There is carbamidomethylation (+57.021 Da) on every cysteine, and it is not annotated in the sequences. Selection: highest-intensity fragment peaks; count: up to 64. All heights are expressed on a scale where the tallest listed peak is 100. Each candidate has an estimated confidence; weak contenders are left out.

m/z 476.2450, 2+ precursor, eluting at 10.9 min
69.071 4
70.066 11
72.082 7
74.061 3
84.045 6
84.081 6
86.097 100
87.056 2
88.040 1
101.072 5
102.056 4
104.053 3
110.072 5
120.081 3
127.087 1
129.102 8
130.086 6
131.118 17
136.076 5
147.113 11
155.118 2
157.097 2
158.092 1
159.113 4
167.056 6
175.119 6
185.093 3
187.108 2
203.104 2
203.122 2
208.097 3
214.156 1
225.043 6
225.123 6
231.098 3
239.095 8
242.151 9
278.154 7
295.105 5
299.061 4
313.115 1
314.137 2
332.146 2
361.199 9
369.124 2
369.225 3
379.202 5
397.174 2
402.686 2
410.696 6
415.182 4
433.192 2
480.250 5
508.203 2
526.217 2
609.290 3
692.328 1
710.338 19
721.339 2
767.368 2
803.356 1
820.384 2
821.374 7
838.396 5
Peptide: IQTETTMK 99%
Elemental formula: C39H70N10O15S | Calculated monoisotopic mass: 950.4743 Da | Mass error: +1.2 ppm | Backbone bonds with an ion: 7 of 7 | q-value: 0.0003 | Order not shown by the fragments: none
Assignments:
ion	m/z
y1	147.11
y2	278.15
y3	379.20
y4	480.25
y5	609.29
y6	710.34
y7	838.40
b2	242.15
y1-18	129.10
y1-17	130.09
y6-18	692.33
y7-18	820.38
y7-17	821.37
y7-18^2	410.70
b2-17	225.12
a2	214.16
internal TT-18	185.09
internal TT	203.10
internal TE	231.10
internal TET-18	314.14
internal TET	332.15
internal TETT	433.19
T immonium	74.06
E-18 immonium	84.05
K-17 immonium	84.08
L/I immonium	86.10
Q immonium	101.07
E immonium	102.06
M immonium	104.05

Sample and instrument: Cleavage enzyme: trypsin. Fragmentation type: HCD.